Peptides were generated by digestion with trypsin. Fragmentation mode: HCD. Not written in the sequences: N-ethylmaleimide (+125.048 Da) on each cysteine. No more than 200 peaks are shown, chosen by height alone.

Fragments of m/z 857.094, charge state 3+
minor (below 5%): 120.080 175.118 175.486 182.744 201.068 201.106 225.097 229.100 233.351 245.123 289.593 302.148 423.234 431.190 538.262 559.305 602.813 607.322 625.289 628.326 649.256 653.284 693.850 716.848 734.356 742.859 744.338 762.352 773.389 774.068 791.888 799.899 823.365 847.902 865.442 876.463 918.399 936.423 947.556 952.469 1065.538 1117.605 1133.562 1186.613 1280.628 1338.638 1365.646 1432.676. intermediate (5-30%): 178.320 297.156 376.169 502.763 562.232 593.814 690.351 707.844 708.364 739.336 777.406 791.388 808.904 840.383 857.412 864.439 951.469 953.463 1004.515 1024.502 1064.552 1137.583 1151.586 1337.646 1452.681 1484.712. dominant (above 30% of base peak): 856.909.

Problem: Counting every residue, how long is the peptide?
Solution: Length: 23 residues.

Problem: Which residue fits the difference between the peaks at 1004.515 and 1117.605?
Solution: Delta = 113.090; match: leucine or isoleucine (L/I) (residue mass 113.084).

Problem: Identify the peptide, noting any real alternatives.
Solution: SHPTALTPAQLSCIALTNSDFTR
Chance of being right: 0.99

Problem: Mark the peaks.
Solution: imm F 120.080 | y(1) 175.118 | b(2) 225.097 | int(PAQ) 297.156 | y(3) 423.234 | b(10)(2+) 502.763 | y(4) 538.262 | b(11)(2+) 559.305 | b(12)-H2O(2+) 593.814 | b(12)(2+) 602.813 | b(6) 607.322 | y(5) 625.289 | b(7)-H2O 690.351 | b(13)-H2O(2+) 707.844 | b(7) 708.364 | b(13)(2+) 716.848 | y(6) 739.336 | b(14)(2+) 773.389 | b(15)-H2O(2+) 799.899 | b(15)(2+) 808.904 | y(7)-NH3 823.365 | y(7) 840.383 | b(9) 876.463 | y(8)-NH3 936.423 | y(8) 953.463 | b(10) 1004.515 | y(9) 1024.502 | y(19)-NH3(2+) 1065.538 | b(11) 1117.605 | y(10) 1137.583 | b(12)-H2O 1186.613 | y(11) 1365.646 | b(13) 1432.676 | y(12) 1452.681

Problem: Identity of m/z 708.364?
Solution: The signal at m/z 708.364 corresponds to b(7), namely the first 7 residues (SHPTALT), charge 1+.

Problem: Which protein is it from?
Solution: Ribosome biogenesis ATPase (Rt10032_c07g3361, A0A511KIS5, Rhodotorula toruloides), residues 438 to 460; it is shared, with other genes numbering 2.

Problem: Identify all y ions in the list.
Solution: y1, y3, y4, y5, y6, y7, y8, y9, y10, y11 and y12.

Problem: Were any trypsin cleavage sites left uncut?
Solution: None.